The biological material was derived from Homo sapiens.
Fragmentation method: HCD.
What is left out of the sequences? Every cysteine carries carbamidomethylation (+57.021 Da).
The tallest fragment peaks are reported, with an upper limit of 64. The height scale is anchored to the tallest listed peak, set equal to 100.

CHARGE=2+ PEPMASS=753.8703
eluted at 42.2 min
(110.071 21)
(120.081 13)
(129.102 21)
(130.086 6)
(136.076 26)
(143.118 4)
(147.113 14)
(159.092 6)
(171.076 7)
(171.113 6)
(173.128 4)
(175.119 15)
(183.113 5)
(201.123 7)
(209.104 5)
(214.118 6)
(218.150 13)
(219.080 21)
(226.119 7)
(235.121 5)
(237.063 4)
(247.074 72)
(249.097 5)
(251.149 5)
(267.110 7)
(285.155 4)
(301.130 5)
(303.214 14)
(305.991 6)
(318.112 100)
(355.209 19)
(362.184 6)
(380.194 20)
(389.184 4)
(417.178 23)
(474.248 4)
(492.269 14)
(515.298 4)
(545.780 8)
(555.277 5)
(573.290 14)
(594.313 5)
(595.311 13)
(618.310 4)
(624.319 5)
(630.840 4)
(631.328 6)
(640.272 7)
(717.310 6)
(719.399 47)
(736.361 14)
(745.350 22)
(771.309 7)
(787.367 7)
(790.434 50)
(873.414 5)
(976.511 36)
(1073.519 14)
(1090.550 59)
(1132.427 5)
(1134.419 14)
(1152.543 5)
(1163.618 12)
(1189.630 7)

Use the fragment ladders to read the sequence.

The precursor ion (m/z 753.8703, charge 2+) has a neutral mass of 1505.726 Da.

Series: y; read from: C-terminus; start: water plus a proton (19.018):
y1 147.113: +128.095 = K
y2 218.150: +71.037 = A
y3 355.209: +137.059 = H
y4 492.269: +137.060 = H
y? 719.399: +227.130 = a gap (could be A + R, or L/I + N, or Q + V, in either order)
y? 790.434: +71.035 = A
y? 976.511: +186.077 = W
y? 1090.550: +114.039 = N
y? 1189.630: +99.080 = V
Whole peptide (MH+) minus the last y ion: 317.10 = a gap (could be M + W, in either order)

Reading the b ions from the N-terminus, with a proton (1.007) as the start:
b2 247.074: +246.067 = a gap (could be D + M, in either order)
b3 318.112: +71.038 = A
b4 417.178: +99.066 = V
b6 717.310: +300.132 = a gap (could be H + Y, or N + W, in either order)
b? 1152.543: +435.233 = a gap that this step does not resolve
From the end of the b ladder to the whole peptide (MH+, less water): 336.18 = a gap that this step does not resolve

Reading, N- to C-terminus: <246.067>AVNWA<227.130>HHAK (unresolved stretches are given as masses).

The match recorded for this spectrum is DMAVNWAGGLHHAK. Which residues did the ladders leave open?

246.067: DM, 246.067 by calculation
227.130: GGL, 227.127 by calculation
The whole peptide comes to 1505.720 Da, against 1505.726 measured.

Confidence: firm, 99%
Explained peaks: 110.071 immonium H; 129.102 y1-H2O; 130.086 y1-NH3; 143.118 internal AV-CO; 147.113 y1; 159.092 immonium W; 171.113 internal AV; 201.123 y2-NH3; 209.104 internal HA; 214.118 internal VN; 218.150 y2; 219.080 a2; 247.074 b2; 251.149 internal LH; 285.155 internal AVN; 301.130 internal NW; 318.112 b3; 355.209 y3; 389.184 a4; 417.178 b4; 492.269 y4; 545.780 y10²⁺; 595.311 y11²⁺; 630.840 y12²⁺; 717.310 b6; 719.399 y7; 745.350 prec-NH3²⁺; 771.309 b7-NH3; 790.434 y8; 976.511 y9; 1073.519 y10-NH3; 1090.550 y10; 1152.543 b11; 1189.630 y11